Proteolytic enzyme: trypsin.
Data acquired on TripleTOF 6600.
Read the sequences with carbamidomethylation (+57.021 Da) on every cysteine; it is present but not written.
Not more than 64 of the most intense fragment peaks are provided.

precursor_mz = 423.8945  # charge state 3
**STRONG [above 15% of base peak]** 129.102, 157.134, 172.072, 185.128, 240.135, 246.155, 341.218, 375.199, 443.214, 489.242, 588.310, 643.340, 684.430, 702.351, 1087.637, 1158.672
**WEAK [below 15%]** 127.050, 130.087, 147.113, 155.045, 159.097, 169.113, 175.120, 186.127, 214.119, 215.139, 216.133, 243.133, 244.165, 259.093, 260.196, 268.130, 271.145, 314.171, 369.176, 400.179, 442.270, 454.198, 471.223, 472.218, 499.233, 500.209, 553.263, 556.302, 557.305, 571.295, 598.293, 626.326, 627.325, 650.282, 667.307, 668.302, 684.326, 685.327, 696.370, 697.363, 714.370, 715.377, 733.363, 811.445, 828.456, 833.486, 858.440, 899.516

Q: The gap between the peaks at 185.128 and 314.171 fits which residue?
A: For a gap of 129.043, the match is glutamate (E), with residue mass 129.043.

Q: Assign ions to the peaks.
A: 147.113 is y1 | 244.165 is y2 | 341.218 is y3 | 442.270 is y4 | 643.340 is y6 | 185.128 is b2 | 314.171 is b3 | 443.214 is b4 | 556.302 is b5 | 627.325 is b6 | 714.370 is b7 | 129.102 is y1-H2O | 130.087 is y1-NH3 | 626.326 is y6-NH3 | 697.363 is y7-NH3 | 157.134 is a2 | 400.179 is int. SNTP

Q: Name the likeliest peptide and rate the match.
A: AIEEIASNTPPK - high

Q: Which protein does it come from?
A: Lipoprotein (A0A1Z5KX70), residues 506 to 517 (not unique: other genes encoding it, 1).

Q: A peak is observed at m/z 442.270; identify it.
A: m/z 442.270 is assigned as y4, that is, the last 4 residues (TPPK), charge 1+.

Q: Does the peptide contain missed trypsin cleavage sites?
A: There are none.

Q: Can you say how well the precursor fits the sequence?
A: We calculate m/z 423.8944, so the error is +0.3 ppm.